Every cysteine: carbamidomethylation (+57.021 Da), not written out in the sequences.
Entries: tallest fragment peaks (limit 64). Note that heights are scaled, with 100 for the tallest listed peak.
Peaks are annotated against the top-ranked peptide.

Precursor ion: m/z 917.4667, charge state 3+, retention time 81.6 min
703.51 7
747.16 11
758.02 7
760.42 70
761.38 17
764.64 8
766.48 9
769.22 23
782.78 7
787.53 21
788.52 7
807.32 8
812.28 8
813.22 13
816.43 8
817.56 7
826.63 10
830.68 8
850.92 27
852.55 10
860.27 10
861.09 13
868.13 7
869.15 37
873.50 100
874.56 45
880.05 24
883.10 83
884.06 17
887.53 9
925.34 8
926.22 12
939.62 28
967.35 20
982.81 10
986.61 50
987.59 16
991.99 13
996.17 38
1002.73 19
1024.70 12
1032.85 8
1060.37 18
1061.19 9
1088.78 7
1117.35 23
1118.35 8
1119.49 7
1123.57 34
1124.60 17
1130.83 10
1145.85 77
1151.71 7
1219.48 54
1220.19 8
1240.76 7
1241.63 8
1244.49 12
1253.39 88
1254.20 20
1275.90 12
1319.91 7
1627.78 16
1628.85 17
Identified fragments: nothing assigned
Sequence: unassigned
Observed mass: 2749.378 Da

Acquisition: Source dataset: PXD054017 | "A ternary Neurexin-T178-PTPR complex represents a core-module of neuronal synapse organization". The study covers Mus musculus and Rattus norvegicus. Proteins were proteolysed with trypsin. Low-resolution MS/MS; allow 0.5 m/z on fragment masses.